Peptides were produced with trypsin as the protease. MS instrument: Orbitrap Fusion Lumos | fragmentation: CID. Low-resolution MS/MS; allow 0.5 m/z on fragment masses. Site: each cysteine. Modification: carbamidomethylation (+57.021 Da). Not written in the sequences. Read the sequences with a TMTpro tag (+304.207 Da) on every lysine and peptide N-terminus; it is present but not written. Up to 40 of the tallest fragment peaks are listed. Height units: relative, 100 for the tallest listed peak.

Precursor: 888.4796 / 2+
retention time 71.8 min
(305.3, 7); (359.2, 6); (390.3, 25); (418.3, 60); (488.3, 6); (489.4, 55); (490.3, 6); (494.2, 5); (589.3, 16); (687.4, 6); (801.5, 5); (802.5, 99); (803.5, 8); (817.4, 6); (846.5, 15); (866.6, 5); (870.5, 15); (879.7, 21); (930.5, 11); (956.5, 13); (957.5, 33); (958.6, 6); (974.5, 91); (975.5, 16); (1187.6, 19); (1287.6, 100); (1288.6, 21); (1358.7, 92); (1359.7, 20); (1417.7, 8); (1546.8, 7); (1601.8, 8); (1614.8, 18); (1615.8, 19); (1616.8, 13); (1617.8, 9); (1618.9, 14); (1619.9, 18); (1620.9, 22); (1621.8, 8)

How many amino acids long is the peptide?
A total of 14 residues.

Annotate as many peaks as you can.
359.2 (y3 +ALR); 488.3 (y4 +E); 589.3 (y5 +T); 846.5 (y8 +GAE); 974.5 (y9 +Q); 1287.6 (y12 +PTD); 1358.7 (y13 +A); 418.3 (b1 +I); 489.4 (b2 +A); 687.4 (b4 +PT); 802.5 (b5 +D); 930.5 (b6 +Q); 1187.6 (b9 +GAE); 1417.7 (b11 +TE); 1601.8 (b13 +AL); 956.5 (y9-H2O); 957.5 (y9-NH3); 390.3 (a1); 879.7 (precursor-H2O²⁺); 490.3 (b2 13C); 803.5 (b5 13C); 958.6 (y9-NH3 13C); 975.5 (y9 13C); 1359.7 (y13 13C)

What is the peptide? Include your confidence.
IAPTDQGAETEALR
Conf.: almost certain

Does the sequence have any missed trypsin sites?
Zero.

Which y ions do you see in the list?
y3, y4, y5, y8, y9, y12 and y13.

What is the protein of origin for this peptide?
55 kDa erythrocyte membrane protein (Mpp1, Q6F6B2), residues 401 to 414.